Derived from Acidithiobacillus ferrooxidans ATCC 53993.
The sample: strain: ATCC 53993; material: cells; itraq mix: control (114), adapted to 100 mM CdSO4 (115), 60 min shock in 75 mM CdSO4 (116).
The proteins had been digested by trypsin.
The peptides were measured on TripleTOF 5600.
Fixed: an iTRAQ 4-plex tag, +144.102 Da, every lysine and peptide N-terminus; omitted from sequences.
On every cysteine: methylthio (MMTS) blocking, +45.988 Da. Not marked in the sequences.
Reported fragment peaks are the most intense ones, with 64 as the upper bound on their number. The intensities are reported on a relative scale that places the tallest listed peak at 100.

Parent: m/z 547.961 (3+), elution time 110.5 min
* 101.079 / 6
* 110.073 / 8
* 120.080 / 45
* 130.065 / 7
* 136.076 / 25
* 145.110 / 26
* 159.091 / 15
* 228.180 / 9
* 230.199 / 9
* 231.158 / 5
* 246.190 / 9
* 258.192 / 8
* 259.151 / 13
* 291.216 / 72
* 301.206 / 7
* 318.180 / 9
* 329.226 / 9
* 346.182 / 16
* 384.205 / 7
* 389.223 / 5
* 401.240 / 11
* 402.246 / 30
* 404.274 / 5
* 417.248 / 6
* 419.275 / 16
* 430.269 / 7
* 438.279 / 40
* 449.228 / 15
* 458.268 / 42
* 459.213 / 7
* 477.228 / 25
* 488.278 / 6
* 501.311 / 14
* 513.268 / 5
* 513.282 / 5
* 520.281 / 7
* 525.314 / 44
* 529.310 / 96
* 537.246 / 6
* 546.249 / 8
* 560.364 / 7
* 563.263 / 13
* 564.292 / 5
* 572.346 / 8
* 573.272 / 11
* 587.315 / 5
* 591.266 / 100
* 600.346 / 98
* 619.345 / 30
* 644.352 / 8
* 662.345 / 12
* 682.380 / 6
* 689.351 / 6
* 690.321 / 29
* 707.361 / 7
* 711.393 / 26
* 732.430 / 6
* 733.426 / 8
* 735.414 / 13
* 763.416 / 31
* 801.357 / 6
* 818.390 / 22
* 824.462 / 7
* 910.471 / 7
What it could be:
1. IAEAAYFLAEQK - highly likely, 90%
Mods: only the fixed ones; Theoretical neutral mass: 1640.9017 Da; Intensity explained: 51%; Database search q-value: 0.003; Protein match: DUF2934 domain-containing protein (DN052_01265, A0A2W1K4J7); Organism: Acidithiobacillus ferrooxidans; Measured neutral mass: 1640.861 Da; Stretches of unproven order: A9-E10
Identified fragments: 600.346 = b5; 529.310 = b4; 291.216 = y1; 120.080 = Imm-F; 458.268 = b3; 763.416 = b6; 402.246 = y2-NH3; 619.345 = y4; 145.110 = whole tag; 136.076 = Imm-Y; 419.275 = y2; 501.311 = a4; 735.414 = a6; 329.226 = b2; 230.199 = a1; 572.346 = a5; 258.192 = b1; 430.269 = a3; 910.471 = b7; 732.430 = y5; 513.268 = y7-NH3^2
Probably co-isolated: NSMNVQIWSFK, charge 3, m/z 547.96; its peaks: 346.182 = b2; 438.279 = y2; 525.314 = y3; 591.266 = b4; 711.393 = y4; 818.390 = b6